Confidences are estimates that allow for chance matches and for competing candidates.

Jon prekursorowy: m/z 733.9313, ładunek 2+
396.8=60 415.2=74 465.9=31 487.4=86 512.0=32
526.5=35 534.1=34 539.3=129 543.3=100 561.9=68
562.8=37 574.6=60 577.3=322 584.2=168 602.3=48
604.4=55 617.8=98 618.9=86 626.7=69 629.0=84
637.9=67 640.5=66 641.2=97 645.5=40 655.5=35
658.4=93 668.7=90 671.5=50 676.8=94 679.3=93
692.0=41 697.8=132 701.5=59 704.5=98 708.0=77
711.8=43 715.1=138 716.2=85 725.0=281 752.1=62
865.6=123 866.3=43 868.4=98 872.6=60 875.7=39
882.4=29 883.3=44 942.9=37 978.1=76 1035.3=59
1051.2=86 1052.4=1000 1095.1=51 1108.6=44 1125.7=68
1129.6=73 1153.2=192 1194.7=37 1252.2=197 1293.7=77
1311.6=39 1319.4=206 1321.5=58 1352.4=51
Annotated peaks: 487.4 -> y_4, 584.2 -> y_5 +P, 1052.4 -> y_9, 1153.2 -> y_10 +T, 577.3 -> y_10(2+), 626.7 -> y_11(2+) +V, 415.2 -> b_4, 512.0 -> b_5 +P, 641.2 -> b_6 +E, 883.3 -> b_8 +EI, 679.3 -> y_6-H2O, 617.8 -> y_11-H2O(2+), 752.1 -> b_7-H2O, 725.0 -> precursor-H2O(2+)
Interpretation: TLVTPEEIPQVLK 0.99
Mods: none
Calculated monoisotopic mass: 1465.8392 Da
Precursor mass error: +6.0 ppm
Intensity explained: 42%
Protein's organism: Trichococcus patagoniensis
Order not shown by the fragments: T1-L2, E7-I8, Q10-K13

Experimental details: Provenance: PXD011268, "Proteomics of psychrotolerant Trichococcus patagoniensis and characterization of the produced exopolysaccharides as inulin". The sample was taken from Trichococcus patagoniensis. Proteins were proteolysed with trypsin. MS/MS on LTQ Orbitrap, fragmentation by CID. Low-resolution MS/MS; allow 0.5 m/z on fragment masses.